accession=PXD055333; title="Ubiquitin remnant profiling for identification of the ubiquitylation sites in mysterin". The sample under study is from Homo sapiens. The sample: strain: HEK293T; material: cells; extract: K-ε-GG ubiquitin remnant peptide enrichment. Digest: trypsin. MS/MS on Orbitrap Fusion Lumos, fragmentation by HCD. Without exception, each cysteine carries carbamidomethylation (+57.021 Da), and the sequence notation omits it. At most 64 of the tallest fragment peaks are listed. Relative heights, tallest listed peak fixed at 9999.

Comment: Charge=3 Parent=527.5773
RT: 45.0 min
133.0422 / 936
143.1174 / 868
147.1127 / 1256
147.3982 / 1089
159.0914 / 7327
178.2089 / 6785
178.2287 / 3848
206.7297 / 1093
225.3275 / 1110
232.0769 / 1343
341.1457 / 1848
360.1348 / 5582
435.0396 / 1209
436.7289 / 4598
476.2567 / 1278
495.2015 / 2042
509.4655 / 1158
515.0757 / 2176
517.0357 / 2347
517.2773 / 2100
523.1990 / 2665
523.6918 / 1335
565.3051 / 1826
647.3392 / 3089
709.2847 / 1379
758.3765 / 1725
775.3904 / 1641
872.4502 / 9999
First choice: CAQYWPQK[+114.0429]EEK
Confidence: 95%
Other possibilities: none in contention
Modifications: a diglycine remnant of ubiquitin on K8
Mass error: +0.7 ppm
Explained intensity: 59%
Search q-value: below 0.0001
From protein: Tyrosine-protein phosphatase non-receptor type 1 (PTPN1, P18031)
Location: 121-131
Order taken from the database: C1-A2, K8-E10
Identified fragments: 147.11 = y1, 647.34 = y4, 775.39 = y5, 872.45 = y6, 436.73 = y6++, 232.08 = b2, 360.13 = b3, 523.20 = b4, 709.28 = b5, 758.38 = y5-NH3, 133.04 = a1, 495.20 = a4, 159.09 = imm W